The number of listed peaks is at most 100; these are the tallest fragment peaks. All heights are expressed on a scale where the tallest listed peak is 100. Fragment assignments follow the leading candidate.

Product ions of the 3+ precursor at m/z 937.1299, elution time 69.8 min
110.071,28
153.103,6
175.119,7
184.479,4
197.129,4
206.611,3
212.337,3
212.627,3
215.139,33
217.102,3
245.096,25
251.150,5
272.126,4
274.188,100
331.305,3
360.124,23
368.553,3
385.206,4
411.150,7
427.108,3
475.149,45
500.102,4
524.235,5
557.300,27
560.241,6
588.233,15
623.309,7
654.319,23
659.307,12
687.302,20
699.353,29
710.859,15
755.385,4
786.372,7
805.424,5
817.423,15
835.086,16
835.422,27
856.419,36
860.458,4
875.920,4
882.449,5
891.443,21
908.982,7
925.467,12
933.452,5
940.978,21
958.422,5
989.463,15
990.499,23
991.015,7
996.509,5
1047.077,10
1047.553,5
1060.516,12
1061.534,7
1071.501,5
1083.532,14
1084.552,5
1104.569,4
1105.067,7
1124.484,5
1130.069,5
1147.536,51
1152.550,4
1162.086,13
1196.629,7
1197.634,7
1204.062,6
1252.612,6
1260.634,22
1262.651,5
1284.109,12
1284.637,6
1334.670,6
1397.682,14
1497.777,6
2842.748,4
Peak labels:
| m/z | ion |
|---|---|
| 175.12 | y1 |
| 274.19 | y2 |
| 557.30 | y5 |
| 817.42 | y7 |
| 989.46 | y9 |
| 1060.52 | y10 |
| 1147.54 | y11 |
| 1260.63 | y12 |
| 1397.68 | y13 |
| 699.35 | y13²⁺ |
| 805.42 | y15²⁺ |
| 891.44 | y17²⁺ |
| 940.98 | y18²⁺ |
| 990.50 | y19²⁺ |
| 1047.08 | y20²⁺ |
| 1104.57 | y21²⁺ |
| 1162.09 | y22²⁺ |
| 1284.11 | y24²⁺ |
| 856.42 | y24³⁺ |
| 996.51 | y10-CH4SO |
| 1196.63 | y12-CH4SO |
| 882.45 | y17-H2O²⁺ |
| 908.98 | y18-CH4SO²⁺ |
| 215.14 | a2 |
| 217.10 | int. PM(ox)-CO |
| 245.10 | int. PM(ox) |
| 251.15 | int. HL |
| 272.13 | int. VGD |
| 360.12 | int. PM(ox)D |
| 385.21 | int. VGDI |
| 475.15 | int. PM(ox)DD |
| 588.23 | int. PM(ox)DDL |
| 687.30 | int. PM(ox)DDLV |
| 110.07 | imm H |
| 1105.07 | y21²⁺ M+1 |
| 1197.63 | y12-CH4SO M+1 |
Best hit: ELPM(ox)DDLVVGDIVHLSAGDM(ox)IPADVR (50%); EIPM(ox)DDLVVGDIVHLSAGDM(ox)IPADVR (50%)
I/L variants: identical fragment masses.

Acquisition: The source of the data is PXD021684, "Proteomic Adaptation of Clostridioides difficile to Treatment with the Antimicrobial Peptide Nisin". Material from Clostridioides difficile 630 was analysed. Recorded for this sample: strain: 630Δerm; genotype: wild type; material: cells; medium: brain heart infusion; treatment: none (control, before nisin); time: 0 min; extract: membrane fraction; method: Q Exactive, top10 DDA. Digestion: trypsin. Fragment ions were generated by HCD.